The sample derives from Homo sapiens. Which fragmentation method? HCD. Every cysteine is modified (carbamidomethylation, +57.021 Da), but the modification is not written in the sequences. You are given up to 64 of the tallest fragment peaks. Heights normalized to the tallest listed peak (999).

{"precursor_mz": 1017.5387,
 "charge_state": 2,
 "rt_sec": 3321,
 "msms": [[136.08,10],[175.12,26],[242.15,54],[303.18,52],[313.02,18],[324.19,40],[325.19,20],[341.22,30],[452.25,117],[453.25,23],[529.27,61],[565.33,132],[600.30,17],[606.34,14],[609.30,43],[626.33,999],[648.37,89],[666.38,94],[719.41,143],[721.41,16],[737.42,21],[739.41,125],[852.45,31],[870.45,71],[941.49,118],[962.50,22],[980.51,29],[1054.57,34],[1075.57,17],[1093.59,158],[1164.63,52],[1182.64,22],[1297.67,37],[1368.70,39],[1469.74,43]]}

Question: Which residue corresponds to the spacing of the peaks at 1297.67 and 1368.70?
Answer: That is a gap of 71.03, so it matches alanine (A) (residue mass 71.04).

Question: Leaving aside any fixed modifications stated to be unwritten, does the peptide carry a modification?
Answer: Yes, it has cyclisation to pyroglutamate on the N-terminus.

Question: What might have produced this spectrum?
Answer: (-17.03)-QVLQLTADQIAMLPPEQR
Assignment confidence: near certain
Other contenders: -

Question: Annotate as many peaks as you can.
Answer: y1 (175.12); internal LQ (242.15); y2 (303.18); b3 (324.19); internal VLQ (341.22); b4 (452.25); y4 (529.27); b5 (565.33); y5-NH3 (609.30); y5 (626.33); b6-H2O (648.37); b6 (666.38); b7-H2O (719.41); y6-H2O (721.41); b7 (737.42); y6 (739.41); b8 (852.45); y7 (870.45); y8 (941.49); b9-H2O (962.50); b9 (980.51); y9 (1054.57); b10-H2O (1075.57); b10 (1093.59); b11 (1164.63); y10 (1182.64); y11 (1297.67); y12 (1368.70); y13 (1469.74)

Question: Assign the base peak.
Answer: m/z: 626.33 | Ion: y5 | Description: the last 5 residues (PPEQR), charge 1+

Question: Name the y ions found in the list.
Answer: y1, y2, y4, y5, y6, y7, y8, y9, y10, y11, y12 and y13.

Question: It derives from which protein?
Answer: Cleavage stimulation factor subunit 2 (CSTF2, P33240), residues 543 to 560; number of other genes with the same peptide: 1.

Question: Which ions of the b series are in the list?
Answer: b3, b4, b5, b6, b7, b8, b9, b10 and b11.